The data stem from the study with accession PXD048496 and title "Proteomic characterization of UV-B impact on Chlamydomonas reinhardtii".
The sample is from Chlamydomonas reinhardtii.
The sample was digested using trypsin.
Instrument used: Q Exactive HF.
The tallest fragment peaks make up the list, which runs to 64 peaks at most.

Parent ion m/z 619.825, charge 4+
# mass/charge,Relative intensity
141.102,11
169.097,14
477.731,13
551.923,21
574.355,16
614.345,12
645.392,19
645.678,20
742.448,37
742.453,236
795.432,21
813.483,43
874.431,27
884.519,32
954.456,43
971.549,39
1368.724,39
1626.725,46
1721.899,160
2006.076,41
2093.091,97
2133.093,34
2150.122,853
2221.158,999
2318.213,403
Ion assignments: internal PA-CO = 141.102 | internal PA = 169.097 | y_20³⁺ = 645.678 | y_9 = 874.431 | y_13 = 1368.724 | y_18 = 1721.899 | y_21 = 2006.076 | y_22 = 2093.091 | y_23-NH3 = 2133.093 | y_23 = 2150.122 | y_24 = 2221.158 | y_25 = 2318.213
Sequence: ASPAGSAGRPGAGAPLQRPATTQGGSR
Probability: 0.90
Competing matches: none close
PTMs: none
Formula: C101H170N38O35
Theoretical neutral mass: 2475.2691 Da
Explained intensity: 82%
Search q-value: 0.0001
From protein: non-specific serine/threonine protein kinase (CHLRE_10g443300v5, Q6UPR1)
Location: 444-470
Neutral mass: 2475.271 Da
Order not fixed by the main ion series: A1-S2, G8-R9, P10-A14, P15-R18, P19-R27